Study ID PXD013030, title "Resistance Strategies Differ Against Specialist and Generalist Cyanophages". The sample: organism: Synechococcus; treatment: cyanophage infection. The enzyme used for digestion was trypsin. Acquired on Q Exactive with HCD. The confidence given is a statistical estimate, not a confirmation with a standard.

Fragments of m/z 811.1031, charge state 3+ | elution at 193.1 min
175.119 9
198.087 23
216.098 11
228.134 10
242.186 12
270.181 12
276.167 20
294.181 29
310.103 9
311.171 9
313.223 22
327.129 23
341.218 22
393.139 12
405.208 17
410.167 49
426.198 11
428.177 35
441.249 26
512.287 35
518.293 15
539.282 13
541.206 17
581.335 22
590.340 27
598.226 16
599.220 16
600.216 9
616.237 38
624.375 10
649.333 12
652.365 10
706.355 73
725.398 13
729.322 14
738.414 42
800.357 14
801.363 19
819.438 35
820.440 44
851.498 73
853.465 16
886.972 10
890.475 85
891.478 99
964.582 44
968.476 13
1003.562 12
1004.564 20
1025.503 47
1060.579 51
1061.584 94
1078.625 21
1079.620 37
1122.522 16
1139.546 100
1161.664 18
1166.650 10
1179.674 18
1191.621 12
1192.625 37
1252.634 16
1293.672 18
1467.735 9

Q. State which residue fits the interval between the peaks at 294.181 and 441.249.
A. The step is 147.068; phenylalanine (F) has residue mass 147.068 and matches it.

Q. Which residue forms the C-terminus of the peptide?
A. K (lysine).

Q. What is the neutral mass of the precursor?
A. The neutral mass is 2430.287 Da, from (m/z − 1.00728) × 3.

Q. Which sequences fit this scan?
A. KALPDGGVIINTLNGDQNVAFFK
ID confidence: almost certain, 99%

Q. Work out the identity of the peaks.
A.
294.181: y2+
441.249: y3+
512.287: y4+
725.398: y6+
968.476: y8+
1025.503: y9+
1139.546: y10+
1252.634: y11+
1467.735: y13+
313.223: b3+
738.414: b8+
851.498: b9+
964.582: b10+
1078.625: b11+
1179.674: b12+
590.340: b12++
1122.522: y10-NH3+
311.171: b7-H2O++
1161.664: b12-H2O+
581.335: b12-H2O++
198.087: int NT-H2O
216.098: int NT
228.134: int IN
270.181: int GVI
327.129: int PDGG
341.218: int IIN
426.198: int PDGGV
539.282: int PDGGVI

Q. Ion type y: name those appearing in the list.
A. y2, y3, y4, y6, y8, y9, y10, y11 and y13.

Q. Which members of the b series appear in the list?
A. b3, b8, b9, b10, b11 and b12.

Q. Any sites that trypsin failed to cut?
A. 1 altogether: after K1.

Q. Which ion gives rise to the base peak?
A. The m/z 1139.546 peak is y10+, meaning the last 10 residues (NGDQNVAFFK), charge 1+.